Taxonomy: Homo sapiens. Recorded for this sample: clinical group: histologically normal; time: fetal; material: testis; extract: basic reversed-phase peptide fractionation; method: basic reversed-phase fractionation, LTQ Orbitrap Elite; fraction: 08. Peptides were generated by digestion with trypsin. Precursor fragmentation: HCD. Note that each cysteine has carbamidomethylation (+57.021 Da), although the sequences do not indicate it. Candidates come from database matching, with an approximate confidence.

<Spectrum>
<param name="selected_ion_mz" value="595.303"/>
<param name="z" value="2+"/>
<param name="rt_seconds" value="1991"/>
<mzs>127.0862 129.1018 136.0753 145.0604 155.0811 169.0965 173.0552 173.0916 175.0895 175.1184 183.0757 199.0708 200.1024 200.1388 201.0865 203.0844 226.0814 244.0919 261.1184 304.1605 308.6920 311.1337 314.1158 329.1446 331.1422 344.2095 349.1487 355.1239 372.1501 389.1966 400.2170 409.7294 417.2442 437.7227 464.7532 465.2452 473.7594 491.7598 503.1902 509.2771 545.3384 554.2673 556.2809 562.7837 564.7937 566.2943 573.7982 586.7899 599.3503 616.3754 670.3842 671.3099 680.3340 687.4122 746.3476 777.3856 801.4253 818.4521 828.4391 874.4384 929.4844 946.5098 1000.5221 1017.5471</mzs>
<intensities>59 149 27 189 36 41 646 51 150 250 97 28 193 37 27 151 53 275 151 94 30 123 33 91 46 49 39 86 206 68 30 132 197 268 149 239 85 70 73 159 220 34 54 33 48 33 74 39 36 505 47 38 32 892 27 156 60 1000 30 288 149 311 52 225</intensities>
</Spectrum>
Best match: (carb)-EAQMAAKLER - secure
Modified residues: carbamylation on the N-terminus; Formula: C48H84N16O17S; Calculated monoisotopic mass: 1188.5921 Da; Protein match: Stathmin (STMN1, P16949); Location: 113-122; Precursor neutral mass: 1188.591 Da
Marked peaks: 145.0604 = a1, 173.0552 = b1, 175.0895 = internal-MA-CO, 175.1184 = y1, 200.1024 = internal-AQ, 200.1388 = internal-AK, 203.0844 = internal-MA, 226.0814 = b2-H2O, 244.0919 = b2, 304.1605 = y2, 308.6920 = y5++, 331.1422 = internal-AQM, 344.2095 = y6++, 355.1239 = b3-NH3, 372.1501 = b3, 400.2170 = y3-NH3, 409.7294 = y7++, 417.2442 = y3, 464.7532 = y8-H2O++, 465.2452 = y8-NH3++, 473.7594 = y8++, 503.1902 = b4, 509.2771 = y9++, 545.3384 = y4, 586.7899 = p-NH3++, 599.3503 = y5-NH3, 616.3754 = y5, 670.3842 = y6-NH3, 687.4122 = y6, 801.4253 = y7-NH3, 818.4521 = y7, 929.4844 = y8-NH3, 946.5098 = y8, 1000.5221 = y9-NH3, 1017.5471 = y9